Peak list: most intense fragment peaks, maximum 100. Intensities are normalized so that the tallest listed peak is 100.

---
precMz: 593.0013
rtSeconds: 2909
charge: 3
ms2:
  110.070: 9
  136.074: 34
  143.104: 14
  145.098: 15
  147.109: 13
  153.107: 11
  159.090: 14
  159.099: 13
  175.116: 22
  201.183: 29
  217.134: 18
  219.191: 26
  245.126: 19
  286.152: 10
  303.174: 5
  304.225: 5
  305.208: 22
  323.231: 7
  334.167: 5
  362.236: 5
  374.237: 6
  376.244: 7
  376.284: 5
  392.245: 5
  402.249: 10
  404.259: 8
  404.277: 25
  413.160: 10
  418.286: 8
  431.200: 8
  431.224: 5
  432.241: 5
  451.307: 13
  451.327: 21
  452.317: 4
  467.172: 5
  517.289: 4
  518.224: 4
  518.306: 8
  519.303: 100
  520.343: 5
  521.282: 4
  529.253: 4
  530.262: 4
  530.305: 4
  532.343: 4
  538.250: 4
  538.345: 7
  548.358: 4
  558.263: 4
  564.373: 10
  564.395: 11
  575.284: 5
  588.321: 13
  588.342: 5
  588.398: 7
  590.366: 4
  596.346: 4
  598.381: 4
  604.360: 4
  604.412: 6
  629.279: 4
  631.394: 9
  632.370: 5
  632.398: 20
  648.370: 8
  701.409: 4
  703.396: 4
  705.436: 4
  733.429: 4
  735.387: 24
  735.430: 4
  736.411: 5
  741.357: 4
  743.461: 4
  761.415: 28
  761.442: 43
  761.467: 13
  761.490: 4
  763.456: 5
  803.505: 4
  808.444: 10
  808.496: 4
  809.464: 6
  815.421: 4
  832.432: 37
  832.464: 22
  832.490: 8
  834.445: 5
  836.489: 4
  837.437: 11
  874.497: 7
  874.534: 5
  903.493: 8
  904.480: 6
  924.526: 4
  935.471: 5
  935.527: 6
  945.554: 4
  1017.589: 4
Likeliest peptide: [iTRAQ8plex]-VDIELAPFWVQR (99%)
Modifications: an iTRAQ 8-plex tag on the N-terminus
Calculated monoisotopic mass: 1775.9877 Da
Mass error: -3.2 ppm
Share of listed intensity explained: 36%
Cleavages seen: 11 of 11
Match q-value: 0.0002
Taxon: Arachis hypogaea
Measured neutral mass: 1775.982 Da
Marked peaks:
159.090: immonium W
175.116: y1
286.152: y2-NH3
303.174: y2
305.208: tag ion
376.284: a1
402.249: y3
404.277: b1
519.303: b2
588.321: y4
632.398: b3
733.429: a4
735.387: y5
761.442: b4
815.421: y6-NH3
832.432: y6
874.534: b5
903.493: y7
945.554: b6

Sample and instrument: The sample was obtained from Arachis hypogaea. Proteomic identification and quantitation of peanut shells under different treatment conditions. Samples were iTRAQ-labelled, pooled into two multiplexed sets, and each set was separated into high-pH reversed-phase fractions analysed by LC-MS/MS. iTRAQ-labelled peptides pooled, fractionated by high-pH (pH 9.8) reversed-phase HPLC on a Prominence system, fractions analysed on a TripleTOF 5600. The sample: run type: fraction series; material: shell; extract: high-pH reversed-phase peptide fraction; itraq channels: mixed treatment conditions. Digestion: trypsin. Recorded on TripleTOF 5600.